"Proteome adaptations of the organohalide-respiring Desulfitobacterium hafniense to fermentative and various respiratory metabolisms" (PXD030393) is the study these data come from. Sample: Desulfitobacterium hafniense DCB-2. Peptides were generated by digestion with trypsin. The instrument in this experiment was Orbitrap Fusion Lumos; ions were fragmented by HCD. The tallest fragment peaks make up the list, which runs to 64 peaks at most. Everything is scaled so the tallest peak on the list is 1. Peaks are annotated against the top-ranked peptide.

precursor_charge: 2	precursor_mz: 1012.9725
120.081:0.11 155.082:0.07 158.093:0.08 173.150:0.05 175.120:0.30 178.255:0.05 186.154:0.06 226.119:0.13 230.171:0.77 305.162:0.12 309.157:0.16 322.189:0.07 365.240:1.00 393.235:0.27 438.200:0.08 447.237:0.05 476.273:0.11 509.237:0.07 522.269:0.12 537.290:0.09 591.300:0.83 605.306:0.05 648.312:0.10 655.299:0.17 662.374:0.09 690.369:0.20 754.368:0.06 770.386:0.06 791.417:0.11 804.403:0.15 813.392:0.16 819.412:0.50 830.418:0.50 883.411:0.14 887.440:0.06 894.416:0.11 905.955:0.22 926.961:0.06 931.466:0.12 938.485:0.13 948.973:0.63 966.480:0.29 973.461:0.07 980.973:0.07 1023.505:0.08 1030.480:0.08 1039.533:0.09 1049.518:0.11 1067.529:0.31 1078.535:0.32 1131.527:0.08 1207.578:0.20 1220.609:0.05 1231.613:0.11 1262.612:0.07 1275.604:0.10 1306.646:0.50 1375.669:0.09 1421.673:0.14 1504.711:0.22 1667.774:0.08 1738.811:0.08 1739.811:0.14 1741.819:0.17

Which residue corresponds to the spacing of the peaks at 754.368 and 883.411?
The separation is 129.043, consistent with glutamate (E) at residue mass 129.043.

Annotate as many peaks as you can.
175.120 y1 +R, 322.189 y2 +F, 522.269 y4 +EA, 894.416 y8, 393.235 b1 +(tmt)-Y, 655.299 b3 +M(ox)D, 754.368 b4 +V, 883.411 b5 +E, 1030.480 b6 +F, 1131.527 b7 +T, 158.093 y1-NH3, 305.162 y2-NH3, 605.306 y5-CH4SO, 830.418 y8-CH4SO, 931.466 y9-CH4SO, 1078.535 y10-CH4SO, 1207.578 y11-CH4SO, 1306.646 y12-CH4SO, 1421.673 y13-CH4SO, 476.273 b2-CH4SO, 591.300 b3-CH4SO, 690.369 b4-CH4SO, 819.412 b5-CH4SO, 966.480 b6-CH4SO, 1067.529 b7-CH4SO, 365.240 a1, 980.973 prec-CH4SO++, 226.119 internal PGA, 120.081 immonium F, 230.171 tag ion

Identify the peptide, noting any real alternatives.
(tmt)-YM(ox)DVEFTPGAM(ox)EAFR
P(correct): 99%

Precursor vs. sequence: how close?
The error is +4.1 ppm, given a calculated m/z of 1012.9684.

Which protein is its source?
D-lactate dehydrogenase (Cytochrome) (Dhaf_4382, B8FVI5), residues 425 to 439.

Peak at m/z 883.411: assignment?
m/z 883.411 is b5: the first 5 residues (YMDVE), charge 1+.

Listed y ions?
y1, y2, y4 and y8.